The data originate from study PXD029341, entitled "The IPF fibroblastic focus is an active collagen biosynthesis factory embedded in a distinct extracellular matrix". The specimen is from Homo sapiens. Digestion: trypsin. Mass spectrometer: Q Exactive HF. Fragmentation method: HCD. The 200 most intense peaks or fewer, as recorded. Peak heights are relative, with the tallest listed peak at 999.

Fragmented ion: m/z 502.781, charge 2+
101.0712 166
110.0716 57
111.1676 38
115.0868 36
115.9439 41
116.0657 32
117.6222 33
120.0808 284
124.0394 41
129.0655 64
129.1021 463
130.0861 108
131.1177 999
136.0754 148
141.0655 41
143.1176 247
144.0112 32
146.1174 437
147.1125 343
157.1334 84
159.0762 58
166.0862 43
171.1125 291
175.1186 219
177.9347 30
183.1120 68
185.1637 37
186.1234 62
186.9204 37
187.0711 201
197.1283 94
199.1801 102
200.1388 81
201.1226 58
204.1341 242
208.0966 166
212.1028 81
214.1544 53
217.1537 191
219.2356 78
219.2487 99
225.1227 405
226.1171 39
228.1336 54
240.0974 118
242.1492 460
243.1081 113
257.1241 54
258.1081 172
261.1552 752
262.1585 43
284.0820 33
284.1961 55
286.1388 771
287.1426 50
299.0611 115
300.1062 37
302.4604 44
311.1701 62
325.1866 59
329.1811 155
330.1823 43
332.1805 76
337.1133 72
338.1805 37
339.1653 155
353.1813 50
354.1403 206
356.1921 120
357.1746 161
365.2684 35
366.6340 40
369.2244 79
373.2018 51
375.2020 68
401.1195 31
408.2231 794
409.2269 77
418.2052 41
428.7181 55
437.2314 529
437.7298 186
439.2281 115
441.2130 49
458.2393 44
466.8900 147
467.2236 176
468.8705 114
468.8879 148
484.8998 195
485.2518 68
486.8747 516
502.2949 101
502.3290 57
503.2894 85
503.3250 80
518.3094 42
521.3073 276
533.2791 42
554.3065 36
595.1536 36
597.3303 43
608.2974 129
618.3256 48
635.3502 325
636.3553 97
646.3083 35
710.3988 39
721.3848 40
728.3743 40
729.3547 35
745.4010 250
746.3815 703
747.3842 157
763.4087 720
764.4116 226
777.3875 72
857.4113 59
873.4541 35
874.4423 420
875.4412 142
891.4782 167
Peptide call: LQQNLFGGK
Probability correct: 99%
Chemical formula: C45H73N13O13
Monoisotopic mass: 1003.5451 Da
Bonds covered: 7 of 8
Observed mass: 1003.547 Da
Order not fixed by the main ion series: L1-Q2
Annotation:
* 408.22 = y_4
* 261.16 = y_3
* 763.41 = y_7
* 746.38 = y_7-NH3
* 129.10 = y_1-H2O
* 242.15 = b_2
* 874.44 = y_8-NH3
* 225.12 = b_2-NH3
* 147.11 = y_1
* 635.35 = y_6
* 120.08 = immonium F
* 521.31 = y_5
* 204.13 = y_2
* 764.41 = y_7 isotope
* 467.22 = b_4-NH3
* 101.07 = immonium Q
* 747.38 = y_7-NH3 isotope
* 875.44 = y_8-NH3 isotope
* 356.19 = QNL internal
* 130.09 = y_1-NH3
* 636.36 = y_6 isotope
* 409.23 = y_4 isotope
* 375.20 = NLF internal
* 186.12 = y_2-H2O
* 214.15 = a_2
* 353.18 = b_3-NH3
* 618.33 = y_6-NH3
* 597.33 = b_5
* 262.16 = y_3 isotope